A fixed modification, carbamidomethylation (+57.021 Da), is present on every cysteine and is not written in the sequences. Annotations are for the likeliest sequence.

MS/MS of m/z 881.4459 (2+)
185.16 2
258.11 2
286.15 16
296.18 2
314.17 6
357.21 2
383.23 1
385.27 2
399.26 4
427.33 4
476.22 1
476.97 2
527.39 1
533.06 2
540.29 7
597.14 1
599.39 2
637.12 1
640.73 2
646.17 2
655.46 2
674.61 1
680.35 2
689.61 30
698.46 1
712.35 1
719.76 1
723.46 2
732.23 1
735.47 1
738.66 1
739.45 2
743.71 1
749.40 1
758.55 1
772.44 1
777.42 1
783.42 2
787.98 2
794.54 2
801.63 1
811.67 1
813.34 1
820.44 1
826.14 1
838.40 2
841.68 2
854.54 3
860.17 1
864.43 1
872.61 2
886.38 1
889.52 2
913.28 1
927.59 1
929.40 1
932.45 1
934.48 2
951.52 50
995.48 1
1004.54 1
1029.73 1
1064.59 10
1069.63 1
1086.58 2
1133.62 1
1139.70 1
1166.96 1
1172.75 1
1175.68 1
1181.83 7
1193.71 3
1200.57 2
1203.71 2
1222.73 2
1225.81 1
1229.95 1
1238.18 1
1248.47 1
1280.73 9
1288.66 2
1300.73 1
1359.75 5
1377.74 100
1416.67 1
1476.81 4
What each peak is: 540.29 [y4], 655.46 [y5 +D], 783.42 [y6 +K], 854.54 [y7 +A], 951.52 [y8 +P], 1064.59 [y9 +I], 1193.71 [y10 +E], 1280.73 [y11 +S], 640.73 [y11++], 1377.74 [y12 +P], 689.61 [y12++], 1476.81 [y13 +V], 286.15 [b3 +GDI], 385.27 [b4 +V], 934.48 [y8-NH3], 1359.75 [y12-H2O], 680.35 [b7-H2O], 357.21 [a4]
Peptide candidates:
  GDIVPSEIPAKDAYMR (firm, 99%)
Modifications: none | Formula: C77H124N20O25S | Theoretical neutral mass: 1760.8767 Da | Bonds covered: 10 of 15 | Order not shown by the fragments: G1-I3, A13-R16

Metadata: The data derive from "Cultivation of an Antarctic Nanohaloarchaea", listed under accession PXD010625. The digest was prepared with trypsin. The instrument in this experiment was Orbitrap Fusion Lumos. Fragments were measured at unit resolution, so match them within 0.5 m/z.